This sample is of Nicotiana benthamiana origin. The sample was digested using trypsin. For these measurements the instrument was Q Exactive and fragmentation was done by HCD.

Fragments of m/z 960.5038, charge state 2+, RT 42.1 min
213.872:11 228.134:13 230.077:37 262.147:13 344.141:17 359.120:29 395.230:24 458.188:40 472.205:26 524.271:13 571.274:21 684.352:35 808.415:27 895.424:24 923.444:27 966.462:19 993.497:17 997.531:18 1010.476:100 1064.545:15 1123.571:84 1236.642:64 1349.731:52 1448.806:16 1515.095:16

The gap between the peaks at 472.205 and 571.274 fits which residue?
Spacing 99.069 -> valine (V), residue mass 99.068.

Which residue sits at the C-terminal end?
It is lysine (K).

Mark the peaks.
{"228.13": "b(2)+", "230.08": "int. ND", "359.12": "int. NDE", "395.23": "y(3)+", "458.19": "int. NDEV", "472.21": "b(4)+", "524.27": "y(4)+", "571.27": "b(5)+", "684.35": "b(6)+", "808.42": "y(7)+", "923.44": "y(8)+", "1010.48": "y(9)+", "1123.57": "y(10)+", "1236.64": "y(11)+", "1349.73": "y(12)+", "1448.81": "y(13)+"}

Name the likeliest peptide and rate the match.
INDEVLLLSDGNLEFTK (very strong, 99%)